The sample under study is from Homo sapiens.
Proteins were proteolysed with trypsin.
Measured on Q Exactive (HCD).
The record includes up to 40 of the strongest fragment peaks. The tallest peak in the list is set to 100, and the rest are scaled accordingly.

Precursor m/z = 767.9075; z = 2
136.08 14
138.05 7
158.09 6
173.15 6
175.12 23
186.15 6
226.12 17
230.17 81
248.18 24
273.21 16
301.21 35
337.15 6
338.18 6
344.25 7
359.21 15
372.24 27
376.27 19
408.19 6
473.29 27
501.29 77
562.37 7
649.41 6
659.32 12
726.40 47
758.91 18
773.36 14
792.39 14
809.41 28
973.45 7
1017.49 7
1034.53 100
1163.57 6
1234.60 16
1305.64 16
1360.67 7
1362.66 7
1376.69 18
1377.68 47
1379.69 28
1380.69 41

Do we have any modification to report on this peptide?
Yes, it bears a TMT 6/10/11-plex tag on the N-terminus.

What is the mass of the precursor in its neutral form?
1533.800 Da, i.e. (m/z − 1.00728) × 2.

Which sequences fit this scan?
[+229.1629]-AAEPQPSSLSYR
Probability: 0.99

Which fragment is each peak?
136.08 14 immonium Y
138.05 7 ?
158.09 6 y1-NH3
173.15 6 ?
175.12 23 y1
186.15 6 ?
226.12 17 int PQ
230.17 81 tag ion
248.18 24 ?
273.21 16 a1
301.21 35 b1
337.15 6 ?
338.18 6 y2
344.25 7 a2
359.21 15 ?
372.24 27 b2
376.27 19 ?
408.19 6 y3-NH3
473.29 27 a3
501.29 77 b3
562.37 7 ?
649.41 6 ?
659.32 12 ?
726.40 47 b5
758.91 18 prec-H2O++
773.36 14 ?
792.39 14 y7-NH3
809.41 28 y7
973.45 7 ?
1017.49 7 y9-NH3
1034.53 100 y9
1163.57 6 y10
1234.60 16 y11
1305.64 16 ?
1360.67 7 ?
1362.66 7 ?
1376.69 18 ?
1377.68 47 ?
1379.69 28 ?
1380.69 41 ?

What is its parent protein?
Membrane-bound glycerophospholipid O-acyltransferase 1 (MBOAT1, Q6ZNC8), residues 2 to 13.

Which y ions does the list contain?
y1, y2, y7, y9, y10 and y11.

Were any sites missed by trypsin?
None present.

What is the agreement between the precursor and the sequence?
Error +0.9 ppm vs. calculated m/z 767.9068.